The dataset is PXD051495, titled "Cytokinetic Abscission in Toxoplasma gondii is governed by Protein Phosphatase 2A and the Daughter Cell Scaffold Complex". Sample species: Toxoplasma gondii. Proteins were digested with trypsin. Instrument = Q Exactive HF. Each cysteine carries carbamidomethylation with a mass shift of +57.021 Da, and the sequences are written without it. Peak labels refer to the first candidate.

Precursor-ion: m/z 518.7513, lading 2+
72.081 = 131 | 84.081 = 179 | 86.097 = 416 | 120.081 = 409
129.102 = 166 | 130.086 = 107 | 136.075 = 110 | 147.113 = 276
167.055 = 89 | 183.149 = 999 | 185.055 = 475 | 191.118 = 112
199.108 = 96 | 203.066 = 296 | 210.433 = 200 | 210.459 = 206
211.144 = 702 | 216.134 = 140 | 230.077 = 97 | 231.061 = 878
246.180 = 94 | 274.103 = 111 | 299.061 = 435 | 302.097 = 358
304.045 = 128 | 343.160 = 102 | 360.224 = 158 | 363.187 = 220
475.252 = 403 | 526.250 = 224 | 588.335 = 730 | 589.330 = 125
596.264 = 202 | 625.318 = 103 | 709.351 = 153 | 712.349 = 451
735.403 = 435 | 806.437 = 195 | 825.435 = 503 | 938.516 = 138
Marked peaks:
- b2, 231.061
- y5, 588.335
- y6, 735.403
- Imm-L/I, 86.097
- Imm-F, 120.081
- y4, 475.252
- b3, 302.097
- a2, 203.066
- y1, 147.113
- y7, 806.437
- Imm-K-NH3, 84.081
- y1-H2O, 129.102
- y3, 360.224
- Imm-V, 72.081
- a3, 274.103
- y1-NH3, 130.086
- internal IDN, 343.160
- internal DN, 230.077
- y2, 246.180
Putative peptide: DDAFIDNVK, 0.99
PTMs: none; Formula: C45H69N11O17; Theoretical neutral mass: 1035.4873 Da; Intensity explained: 49%; Bond coverage: 7 of 8; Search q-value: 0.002; Protein match: Dense granule protein DG32 (TGME49_297880, A0A125YME4); Protein positions: 31-39; Species: Toxoplasma gondii; Measured neutral mass: 1035.488 Da; Peptide ends: one end was not made by the enzyme; Order taken from the database: none